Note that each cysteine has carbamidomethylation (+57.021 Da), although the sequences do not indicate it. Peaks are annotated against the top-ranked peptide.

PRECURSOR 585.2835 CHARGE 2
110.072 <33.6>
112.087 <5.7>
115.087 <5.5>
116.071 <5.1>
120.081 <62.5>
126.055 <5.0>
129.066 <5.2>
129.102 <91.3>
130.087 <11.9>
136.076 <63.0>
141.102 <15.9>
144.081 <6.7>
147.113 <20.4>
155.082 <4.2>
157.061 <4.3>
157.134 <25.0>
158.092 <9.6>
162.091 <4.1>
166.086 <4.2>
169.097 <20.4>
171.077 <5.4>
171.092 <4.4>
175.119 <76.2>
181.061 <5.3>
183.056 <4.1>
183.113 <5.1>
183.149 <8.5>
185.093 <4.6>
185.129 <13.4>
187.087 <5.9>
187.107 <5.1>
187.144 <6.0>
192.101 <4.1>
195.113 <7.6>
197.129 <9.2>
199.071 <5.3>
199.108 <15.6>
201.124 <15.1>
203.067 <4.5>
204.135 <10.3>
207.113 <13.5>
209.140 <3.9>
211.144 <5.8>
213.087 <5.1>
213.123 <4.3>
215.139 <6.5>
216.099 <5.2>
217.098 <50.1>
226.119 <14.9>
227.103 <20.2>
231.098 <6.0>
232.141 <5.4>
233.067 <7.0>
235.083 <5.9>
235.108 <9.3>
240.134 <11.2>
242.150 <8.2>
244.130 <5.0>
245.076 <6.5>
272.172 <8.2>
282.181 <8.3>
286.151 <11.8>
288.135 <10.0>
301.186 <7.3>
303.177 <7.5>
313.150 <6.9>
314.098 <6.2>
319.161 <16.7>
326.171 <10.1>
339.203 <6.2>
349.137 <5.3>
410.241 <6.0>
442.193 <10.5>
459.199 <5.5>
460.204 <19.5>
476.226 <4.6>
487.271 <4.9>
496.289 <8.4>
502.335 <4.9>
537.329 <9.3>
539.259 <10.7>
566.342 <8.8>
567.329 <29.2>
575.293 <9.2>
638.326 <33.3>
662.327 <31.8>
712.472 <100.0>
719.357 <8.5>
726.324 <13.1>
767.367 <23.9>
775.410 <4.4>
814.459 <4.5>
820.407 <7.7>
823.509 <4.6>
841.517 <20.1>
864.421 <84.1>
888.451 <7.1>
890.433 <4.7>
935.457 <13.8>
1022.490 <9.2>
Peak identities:
864.42  y_7
175.12  y_1
136.08  Y immonium
120.08  F immonium
217.10  b_2-H2O
638.33  y_5
767.37  y_6
935.46  y_8
207.11  a_2
539.26  y_4
326.17  int(PEV)
288.14  b_3-H2O
158.09  y_1-NH3
235.11  b_2
1022.49  y_9
112.09  R-NH3 immonium
Candidates:
1. FSAPEVNYSR (confidence 0.99)
Modifications: none
Molecular formula: C52H76N14O17
Calculated monoisotopic mass: 1168.5513 Da
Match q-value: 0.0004
Protein's organism: Spodoptera frugiperda
Residues whose order the peaks leave open: N7-S9

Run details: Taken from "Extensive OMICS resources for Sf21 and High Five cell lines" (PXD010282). Organisms in this study: Spodoptera frugiperda and Trichoplusia ni. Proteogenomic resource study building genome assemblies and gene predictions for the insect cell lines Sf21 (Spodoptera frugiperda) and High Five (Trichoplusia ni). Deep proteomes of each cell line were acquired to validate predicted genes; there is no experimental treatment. The sample: strain: Sf21; material: cells; extract: tryptic peptides, high pH reversed-phase prefractionated; method: MaxQuant Andromeda peak list, HCD FTMS. The protease used was trypsin. Note that fragments of known charge are reported as if singly charged.